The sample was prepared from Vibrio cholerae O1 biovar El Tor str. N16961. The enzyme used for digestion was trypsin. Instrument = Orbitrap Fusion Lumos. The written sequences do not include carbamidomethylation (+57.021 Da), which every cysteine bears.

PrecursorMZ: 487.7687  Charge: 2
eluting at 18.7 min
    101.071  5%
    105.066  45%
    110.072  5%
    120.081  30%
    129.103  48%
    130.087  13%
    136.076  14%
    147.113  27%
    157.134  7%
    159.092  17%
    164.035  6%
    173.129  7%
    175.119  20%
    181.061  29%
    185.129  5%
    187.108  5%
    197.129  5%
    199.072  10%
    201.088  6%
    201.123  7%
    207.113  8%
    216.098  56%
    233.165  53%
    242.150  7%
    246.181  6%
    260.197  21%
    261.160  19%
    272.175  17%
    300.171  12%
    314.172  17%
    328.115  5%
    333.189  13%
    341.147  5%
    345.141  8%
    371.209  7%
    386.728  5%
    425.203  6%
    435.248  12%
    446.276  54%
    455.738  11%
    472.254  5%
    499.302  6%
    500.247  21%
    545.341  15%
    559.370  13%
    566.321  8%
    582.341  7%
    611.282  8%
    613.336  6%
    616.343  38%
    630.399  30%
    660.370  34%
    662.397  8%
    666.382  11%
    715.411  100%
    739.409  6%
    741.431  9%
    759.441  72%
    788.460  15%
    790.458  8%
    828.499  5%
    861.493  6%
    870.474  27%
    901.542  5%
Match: SQEAIWIK [confident, 99%]
Theoretical neutral mass: 973.5233 Da | Mass error: -0.4 ppm | Matched intensity: 41% | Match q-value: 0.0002 | From protein: Methyl-accepting chemotaxis protein (VC_0098, Q9KVP3) | Observed mass: 973.523 Da
Peak labels: 759.44 [y6], 216.10 [b2], 446.28 [y3], 129.10 [y1-H2O], 630.40 [y5], 147.11 [y1], 870.47 [y7-NH3], 500.25 [internal EAIW], 260.20 [y2], 314.17 [internal EAI], 159.09 [imm(W)], 130.09 [y1-NH3], 435.25 [y7-H2O^2], 199.07 [b2-NH3], 741.43 [y6-H2O], 345.14 [b3], 371.21 [internal AIW], 328.12 [b3-NH3], 101.07 [imm(Q)]
Looks chimeric with: KSLTEIKDVLASR, 3+, precursor 487.29. Ions: 175.12 [y1], 333.19 [y3], 545.34 [y5], 660.37 [y6], 788.46 [y7], 901.54 [y8]